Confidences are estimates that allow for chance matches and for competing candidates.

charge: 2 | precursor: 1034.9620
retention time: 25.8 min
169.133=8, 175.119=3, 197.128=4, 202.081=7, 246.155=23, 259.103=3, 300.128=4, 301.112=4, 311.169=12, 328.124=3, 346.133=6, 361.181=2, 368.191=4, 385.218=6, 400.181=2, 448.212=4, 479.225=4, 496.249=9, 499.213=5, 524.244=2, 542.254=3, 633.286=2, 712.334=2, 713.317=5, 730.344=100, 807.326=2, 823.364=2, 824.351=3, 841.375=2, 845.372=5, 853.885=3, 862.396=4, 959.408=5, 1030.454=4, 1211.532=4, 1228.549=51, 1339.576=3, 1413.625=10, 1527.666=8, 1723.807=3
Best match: NSGSPVNGQPTANDPGQSDAR [near certain, 99%]
Modified residues: none | Formula: C81H129N29O35 | Monoisotopic mass: 2067.9206 Da | Precursor error: -5.4 ppm | Intensity explained: 96% | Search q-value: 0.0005 | Protein: Uncharacterized protein (NITMOv2_0568, A0A0K2G824) | Residues: 38-58 | Neutral mass: 2067.909 Da | Residues the ladder does not order: N1-S2, P5-V6, P10-T11, G16-Q17
Assigned peaks:
y1	175.119
y2	246.155
y3	361.181
y4	448.212
y6	633.286
y7	730.344
y8	845.372
y9	959.408
y10	1030.454
y12	1228.549
y14	1413.625
y15	1527.666
y17	1723.807
y17^2	862.396
b2	202.081
b3	259.103
b4	346.133
b6	542.254
b8	713.317
b9	841.375
b14	1339.576
y7-H2O	712.334
y12-NH3	1211.532
y17-NH3^2	853.885
b4-H2O	328.124
b6-H2O	524.244
b9-H2O	823.364
b9-NH3	824.351
int. PV-CO	169.133
int. PV	197.128
int. NGQ	300.128
int. AND	301.112
int. PVN	311.169
int. PVNG	368.191
int. PVNGQ	496.249
int. PTAND	499.213

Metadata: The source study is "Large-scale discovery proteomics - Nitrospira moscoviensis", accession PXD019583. Material from Nitrospira moscoviensis was analysed. Sample conditions: run type: fraction series; strain: M-1; genome: NZ_CP011801.1; material: cells; medium: NOB mineral salts medium with nitrite; setting: membrane bioreactor, steady state; extract: soluble protein fraction, high pH reversed-phase fractionated; fraction: high pH fraction 1. Protein cleavage by trypsin. Run on Q Exactive.